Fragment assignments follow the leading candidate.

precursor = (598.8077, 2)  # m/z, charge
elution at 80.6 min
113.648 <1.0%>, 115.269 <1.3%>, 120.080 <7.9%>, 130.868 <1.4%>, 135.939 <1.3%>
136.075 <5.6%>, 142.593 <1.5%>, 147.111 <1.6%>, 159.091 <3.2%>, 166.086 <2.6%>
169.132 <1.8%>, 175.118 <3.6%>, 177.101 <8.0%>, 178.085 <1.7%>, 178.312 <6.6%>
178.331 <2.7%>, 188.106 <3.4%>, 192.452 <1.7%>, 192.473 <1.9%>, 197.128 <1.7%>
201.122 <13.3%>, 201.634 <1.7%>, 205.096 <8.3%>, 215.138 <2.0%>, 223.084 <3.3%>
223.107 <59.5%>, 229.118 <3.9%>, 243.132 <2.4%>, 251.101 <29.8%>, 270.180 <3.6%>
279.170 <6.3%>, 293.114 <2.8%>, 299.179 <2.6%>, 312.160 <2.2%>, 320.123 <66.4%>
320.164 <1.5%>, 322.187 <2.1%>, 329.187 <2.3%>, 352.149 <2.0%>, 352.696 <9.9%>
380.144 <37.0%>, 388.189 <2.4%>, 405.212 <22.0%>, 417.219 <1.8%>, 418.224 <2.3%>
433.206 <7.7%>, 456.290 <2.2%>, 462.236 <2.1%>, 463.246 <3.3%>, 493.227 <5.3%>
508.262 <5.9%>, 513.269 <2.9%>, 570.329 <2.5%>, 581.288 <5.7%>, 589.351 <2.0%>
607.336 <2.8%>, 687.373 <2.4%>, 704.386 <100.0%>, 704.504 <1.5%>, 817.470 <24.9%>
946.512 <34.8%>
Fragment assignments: 175.12 [y1+ +R], 322.19 [y2+ +F], 508.26 [y3+ +W], 607.34 [y4+ +V], 704.39 [y5+ +P], 352.70 [y5++], 817.47 [y6+ +L], 946.51 [y7+ +E], 251.10 [b2+ +SY], 380.14 [b3+ +E], 493.23 [b4+ +L], 223.11 [a2+], 352.15 [a3+], 169.13 [PV-CO internal], 197.13 [PV internal], 215.14 [EL-CO internal], 243.13 [EL internal], 293.11 [YE internal], 120.08 [immonium F], 136.08 [immonium Y], 159.09 [immonium W]
Best hit: SYELPVWFR
Conf.: very high
Could also be: nothing close
Modifications: none
Molecular formula: C59H81N13O14
Theoretical neutral mass: 1195.6026 Da
Precursor mass error: -1.5 ppm
Share of listed intensity explained: 62%
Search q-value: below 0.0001
Neutral mass: 1195.601 Da

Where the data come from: Species listed for the study: Yarrowia lipolytica and Rhodotorula toruloides. Conditions of this sample: strain: IFO0880; material: cells; method: label-free data-dependent acquisition, Orbitrap Fusion Lumos. Cleaved with trypsin. Peptides were fragmented with HCD.